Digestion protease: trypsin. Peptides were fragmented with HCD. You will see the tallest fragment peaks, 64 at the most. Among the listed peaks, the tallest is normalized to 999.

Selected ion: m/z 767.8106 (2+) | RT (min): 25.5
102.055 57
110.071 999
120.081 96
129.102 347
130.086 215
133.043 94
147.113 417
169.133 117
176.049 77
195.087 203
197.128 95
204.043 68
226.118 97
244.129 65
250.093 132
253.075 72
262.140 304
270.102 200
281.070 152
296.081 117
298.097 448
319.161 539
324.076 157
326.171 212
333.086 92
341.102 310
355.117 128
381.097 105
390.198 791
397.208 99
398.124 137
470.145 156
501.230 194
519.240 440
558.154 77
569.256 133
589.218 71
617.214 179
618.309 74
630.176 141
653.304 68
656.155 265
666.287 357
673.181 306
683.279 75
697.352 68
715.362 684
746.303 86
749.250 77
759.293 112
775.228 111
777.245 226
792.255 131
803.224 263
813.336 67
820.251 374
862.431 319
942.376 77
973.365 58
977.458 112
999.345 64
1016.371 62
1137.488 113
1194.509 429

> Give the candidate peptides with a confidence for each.
* [+43.0058]-C[+57.0215]HGC[+57.0215]DFPVEAGDK (prob. 99%)

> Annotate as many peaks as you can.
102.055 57 immonium E
110.071 999 immonium H
120.081 96 immonium F
129.102 347 y1-H2O
130.086 215 y1-NH3
133.043 94 immonium C(cam)
147.113 417 y1
169.133 117 int. PV-CO
176.049 77 a1
195.087 203 int. HG
197.128 95 int. PV
204.043 68 b1
226.118 97 none
244.129 65 y2-H2O
250.093 132 none
253.075 72 none
262.140 304 y2
270.102 200 none
281.070 152 none
296.081 117 none
298.097 448 none
319.161 539 y3
324.076 157 none
326.171 212 int. PVE
333.086 92 int. GC[+57.0215]D
341.102 310 b2
355.117 128 int. HGC[+57.0215]
381.097 105 none
390.198 791 y4
397.208 99 int. PVEA
398.124 137 b3
470.145 156 int. HGC[+57.0215]D
501.230 194 y5-H2O
519.240 440 y5
558.154 77 b4
569.256 133 int. PVEAGD
589.218 71 none
617.214 179 none
618.309 74 y6
630.176 141 none
653.304 68 none
656.155 265 none
666.287 357 y12++
673.181 306 b5
683.279 75 none
697.352 68 y7-H2O
715.362 684 y7
746.303 86 none
749.250 77 none
759.293 112 parent-NH3++
775.228 111 none
777.245 226 none
792.255 131 a6
803.224 263 none
813.336 67 none
820.251 374 b6
862.431 319 y8
942.376 77 none
973.365 58 none
977.458 112 y9
999.345 64 none
1016.371 62 b8
1137.488 113 y10
1194.509 429 y11

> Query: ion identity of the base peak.
The ion observed at m/z 110.071 is immonium H. It represents the immonium ion of histidine.

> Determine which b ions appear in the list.
b1, b2, b3, b4, b5, b6 and b8.

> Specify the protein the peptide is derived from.
LIM domain-binding protein 3 (LDB3, O75112), residues 669 to 681.